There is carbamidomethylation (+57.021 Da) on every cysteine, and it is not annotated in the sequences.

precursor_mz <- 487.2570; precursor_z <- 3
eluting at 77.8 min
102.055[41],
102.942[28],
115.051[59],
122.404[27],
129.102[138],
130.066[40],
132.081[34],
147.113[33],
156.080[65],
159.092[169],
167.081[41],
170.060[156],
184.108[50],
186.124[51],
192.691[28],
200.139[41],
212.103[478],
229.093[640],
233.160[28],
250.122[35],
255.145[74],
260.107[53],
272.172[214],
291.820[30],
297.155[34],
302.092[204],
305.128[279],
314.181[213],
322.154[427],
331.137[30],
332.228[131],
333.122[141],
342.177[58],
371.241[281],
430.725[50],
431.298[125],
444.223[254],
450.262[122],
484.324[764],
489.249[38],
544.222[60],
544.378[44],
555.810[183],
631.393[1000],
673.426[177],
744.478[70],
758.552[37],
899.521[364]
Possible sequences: {"WYPNPEELVGKK": "99%"}
Molecular formula: C69H102N16O19
Bonds covered: 7 of 11
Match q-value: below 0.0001
Protein's organism: Liquorilactobacillus hordei
Measured neutral mass: 1458.749 Da
Peak annotations:
102.055[41] (imm(E)),
102.942[28] (?),
115.051[59] (?),
122.404[27] (?),
129.102[138] (y1-H2O+),
130.066[40] (?),
132.081[34] (?),
147.113[33] (y1+),
156.080[65] (?),
159.092[169] (imm(W)),
167.081[41] (?),
170.060[156] (?),
184.108[50] (?),
186.124[51] (?),
192.691[28] (?),
200.139[41] (?),
212.103[478] (?),
229.093[640] (?),
233.160[28] (?),
250.122[35] (?),
255.145[74] (?),
260.107[53] (?),
272.172[214] (?),
291.820[30] (?),
297.155[34] (?),
302.092[204] (?),
305.128[279] (?),
314.181[213] (?),
322.154[427] (a2+),
331.137[30] (?),
332.228[131] (y3+),
333.122[141] (?),
342.177[58] (?),
371.241[281] (?),
430.725[50] (?),
431.298[125] (y4+),
444.223[254] (?),
450.262[122] (y8++),
484.324[764] (?),
489.249[38] (?),
544.222[60] (b4-NH3+),
544.378[44] (y5+),
555.810[183] (y10++),
631.393[1000] (?),
673.426[177] (y6+),
744.478[70] (?),
758.552[37] (?),
899.521[364] (y8+)

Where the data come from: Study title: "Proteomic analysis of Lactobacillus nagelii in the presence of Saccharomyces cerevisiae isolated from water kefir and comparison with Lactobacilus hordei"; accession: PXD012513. Experimental condition: organism: Liquorilactobacillus hordei; strain: TMW 1.1822; material: whole culture cells; treatment: none (single culture); time: 10 hour; medium: water kefir medium. enzyme=trypsin. Recorded with HCD fragmentation (instrument: Q Exactive HF).